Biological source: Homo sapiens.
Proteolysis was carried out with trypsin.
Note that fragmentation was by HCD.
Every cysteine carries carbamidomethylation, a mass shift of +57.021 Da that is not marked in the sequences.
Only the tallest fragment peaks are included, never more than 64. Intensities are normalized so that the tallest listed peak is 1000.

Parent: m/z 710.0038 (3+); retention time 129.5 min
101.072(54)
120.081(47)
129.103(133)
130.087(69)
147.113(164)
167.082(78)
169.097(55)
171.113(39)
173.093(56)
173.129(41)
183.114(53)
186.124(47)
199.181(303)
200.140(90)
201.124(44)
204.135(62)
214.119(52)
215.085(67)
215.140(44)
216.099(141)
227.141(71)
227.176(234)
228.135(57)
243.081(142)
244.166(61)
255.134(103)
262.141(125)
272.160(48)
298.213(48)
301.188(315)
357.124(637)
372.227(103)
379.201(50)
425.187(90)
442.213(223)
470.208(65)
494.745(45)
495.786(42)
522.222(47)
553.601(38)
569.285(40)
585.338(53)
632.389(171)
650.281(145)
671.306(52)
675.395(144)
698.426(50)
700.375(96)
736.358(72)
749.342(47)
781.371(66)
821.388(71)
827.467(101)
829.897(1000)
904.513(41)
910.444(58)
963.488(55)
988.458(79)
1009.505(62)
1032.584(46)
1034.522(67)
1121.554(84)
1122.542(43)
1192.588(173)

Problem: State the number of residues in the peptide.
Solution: The peptide has 21 residues.

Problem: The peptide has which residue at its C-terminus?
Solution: K (lysine).

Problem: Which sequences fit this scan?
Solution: (pyro)-QMNIPGGDRSTPAAVGAMEDK
Confidence: high

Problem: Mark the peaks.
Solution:
101.072 → Q immonium
129.103 → y1-H2O
130.087 → y1-NH3
147.113 → y1
215.085 → a2
228.135 → int(AVG)
243.081 → b2
262.141 → y2
357.124 → b3
442.213 → a4
470.208 → b4
494.745 → y10++
522.222 → y4
650.281 → y6
781.371 → y16++
821.388 → y17-NH3++
829.897 → y17++

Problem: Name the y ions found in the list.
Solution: y1, y2, y4, y6, y10, y16 and y17.

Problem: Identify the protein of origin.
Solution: Testin (TES, Q9UGI8), residues 205 to 225.